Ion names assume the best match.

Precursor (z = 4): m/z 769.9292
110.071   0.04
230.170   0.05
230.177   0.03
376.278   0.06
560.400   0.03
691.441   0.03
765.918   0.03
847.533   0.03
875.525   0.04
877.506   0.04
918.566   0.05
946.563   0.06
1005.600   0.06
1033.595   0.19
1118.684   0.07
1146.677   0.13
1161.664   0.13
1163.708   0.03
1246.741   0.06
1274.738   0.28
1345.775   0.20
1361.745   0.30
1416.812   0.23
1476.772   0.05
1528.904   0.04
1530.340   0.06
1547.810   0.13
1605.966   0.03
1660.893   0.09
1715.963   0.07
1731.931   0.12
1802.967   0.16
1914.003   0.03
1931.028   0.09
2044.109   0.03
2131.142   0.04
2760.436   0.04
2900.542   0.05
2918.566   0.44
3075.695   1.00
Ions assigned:
y1 376.278
y3 560.400
y4 691.441
y6 877.506
y8 1161.664
y10 1361.745
y11 1476.772
y12 1547.810
y13 1660.893
y14 1731.931
y15 1802.967
y16 1931.028
y18 2131.142
b3 875.525
b4 946.563
b5 1033.595
b6 1146.677
b7 1274.738
b8 1345.775
b9 1416.812
b12 1715.963
b15 2044.109
y16-NH3 1914.003
a3 847.533
a4 918.566
a5 1005.600
a6 1118.684
a7 1246.741
intact tag 230.170
Likeliest peptide: [+229.1629]-K[+229.1629]QC[+57.0215]ASLQAAIADAEQRGEMALK[+229.1629]
Confidence: 0.99
PTMs: a TMT 6/10/11-plex tag on the N-terminus, a TMT 6/10/11-plex tag on K1, carbamidomethylation on C3 and a TMT 6/10/11-plex tag on K22 | Molecular formula: C122[13C]12H229N34[15N]3O40S2 | Precursor error: +3.2 ppm | Intensity explained: 62% | From protein: Keratin, type II cytoskeletal 6C (KRT6C, P48668) | Species: Homo sapiens

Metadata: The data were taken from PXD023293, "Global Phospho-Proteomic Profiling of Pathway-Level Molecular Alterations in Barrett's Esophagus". Sample organism: Homo sapiens. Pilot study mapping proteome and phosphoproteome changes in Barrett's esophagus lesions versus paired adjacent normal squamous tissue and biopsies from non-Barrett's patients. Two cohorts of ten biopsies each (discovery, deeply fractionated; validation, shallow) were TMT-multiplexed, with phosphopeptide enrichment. Sample details: material: esophageal biopsy; multiplexed: Barrett's esophagus, paired adjacent normal and non-Barrett's control biopsies. Protein cleavage by trypsin. Source instrument: Q Exactive HF-X. These are deconvoluted peaks, so an ion of higher charge, the precursor included, can appear at its 1+ m/z.